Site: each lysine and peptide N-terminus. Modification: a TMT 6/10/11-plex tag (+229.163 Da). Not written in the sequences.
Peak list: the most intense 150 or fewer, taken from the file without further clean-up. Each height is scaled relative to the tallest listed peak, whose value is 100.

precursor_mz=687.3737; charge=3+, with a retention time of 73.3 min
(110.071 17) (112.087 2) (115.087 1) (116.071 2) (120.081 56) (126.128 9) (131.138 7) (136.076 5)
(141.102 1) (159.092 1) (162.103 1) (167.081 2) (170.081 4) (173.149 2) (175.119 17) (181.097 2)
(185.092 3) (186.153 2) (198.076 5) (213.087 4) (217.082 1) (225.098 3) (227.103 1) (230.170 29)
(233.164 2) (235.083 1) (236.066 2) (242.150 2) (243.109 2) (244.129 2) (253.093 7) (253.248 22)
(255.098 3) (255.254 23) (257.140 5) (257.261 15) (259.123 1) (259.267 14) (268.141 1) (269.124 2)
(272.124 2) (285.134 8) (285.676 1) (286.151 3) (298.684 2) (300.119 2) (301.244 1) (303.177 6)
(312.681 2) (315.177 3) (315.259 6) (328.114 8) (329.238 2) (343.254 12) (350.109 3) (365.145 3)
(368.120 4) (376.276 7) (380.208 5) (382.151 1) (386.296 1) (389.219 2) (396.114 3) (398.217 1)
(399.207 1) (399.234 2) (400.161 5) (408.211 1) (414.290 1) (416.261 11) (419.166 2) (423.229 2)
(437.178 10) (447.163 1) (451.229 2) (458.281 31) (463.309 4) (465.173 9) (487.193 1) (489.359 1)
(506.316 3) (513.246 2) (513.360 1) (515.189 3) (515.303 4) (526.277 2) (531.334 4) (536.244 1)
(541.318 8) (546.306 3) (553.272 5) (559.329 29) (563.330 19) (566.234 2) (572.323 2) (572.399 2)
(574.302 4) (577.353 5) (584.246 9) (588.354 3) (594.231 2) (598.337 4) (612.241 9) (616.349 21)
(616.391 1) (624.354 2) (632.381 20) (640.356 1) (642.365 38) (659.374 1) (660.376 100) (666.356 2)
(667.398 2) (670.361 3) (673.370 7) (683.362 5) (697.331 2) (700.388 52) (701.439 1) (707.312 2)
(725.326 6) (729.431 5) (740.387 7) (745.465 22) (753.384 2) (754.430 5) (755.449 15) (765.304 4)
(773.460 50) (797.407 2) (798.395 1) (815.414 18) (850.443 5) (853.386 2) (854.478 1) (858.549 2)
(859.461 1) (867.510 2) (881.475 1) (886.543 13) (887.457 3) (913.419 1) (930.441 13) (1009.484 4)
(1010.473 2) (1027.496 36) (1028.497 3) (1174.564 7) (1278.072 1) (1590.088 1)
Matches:
  LDTTIIFPDDHFLQR	99%
Mods: only the fixed ones
Chemical formula: C92[13C]4H147N22[15N]O27
Calculated mass: 2059.0941 Da
Mass error: +2.5 ppm
Bonds covered: 14 of 14
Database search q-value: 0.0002
Protein match: monodehydroascorbate reductase (NADH) (KIW84_070820, A0A9D4ZSE2)
Protein positions: 234-248
Taxon: Pisum sativum
Measured neutral mass: 2059.099 Da
Residues whose order the peaks leave open: none
Interpreted peaks: 110.071 is imm H, 112.087 is imm R-NH3, 120.081 is imm F, 126.128 is reporter, 131.138 is reporter, 175.119 is y1+, 185.092 is PD-CO internal, 213.087 is PD internal, 217.082 is DT internal, 225.098 is DH-CO internal, 230.170 is intact tag, 242.150 is LQ internal, 253.093 is DH internal, 257.140 is HF-CO internal, 285.134 is HF internal, 286.151 is y2-NH3+, 303.177 is y2+, 315.259 is a1+, 328.114 is PDD internal, 343.254 is b1+, 368.120 is DDH internal, 389.219 is FLQ internal, 398.217 is HFL internal, 399.207 is y6-H2O++, 399.234 is y3-NH3+, 400.161 is DHF internal, 408.211 is y6++, 416.261 is y3+, 458.281 is b2+, 465.173 is PDDH internal, 513.246 is DHFL internal, 515.189 is DDHF internal, 526.277 is HFLQ internal, 531.334 is a3+, 541.318 is b3-H2O+, 546.306 is y4-NH3+, 559.329 is b3+, 563.330 is y4+, 612.241 is PDDHF internal, 632.381 is a4+, 642.365 is b4-H2O+, 660.376 is b4+, 683.362 is y5-NH3+, 700.388 is y5+, 725.326 is PDDHFL internal, 740.387 is b11-H2O++, 745.465 is a5+, 755.449 is b5-H2O+, 773.460 is b5+, 797.407 is y6-H2O+, 798.395 is y6-NH3+, 815.414 is y6+, 858.549 is a6+, 886.543 is b6+, 913.419 is y7-NH3+, 930.441 is y7+, 1009.484 is y8-H2O+, 1010.473 is y8-NH3+, 1027.496 is y8+, 1028.497 is y8+ isotope, 1174.564 is y9+

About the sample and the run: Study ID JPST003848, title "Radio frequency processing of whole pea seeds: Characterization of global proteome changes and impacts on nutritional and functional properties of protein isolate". The analysed material came from Lathyrus oleraceus subsp. oleraceus. Cleavage enzyme: trypsin. Mass spectrometer used: Q Exactive.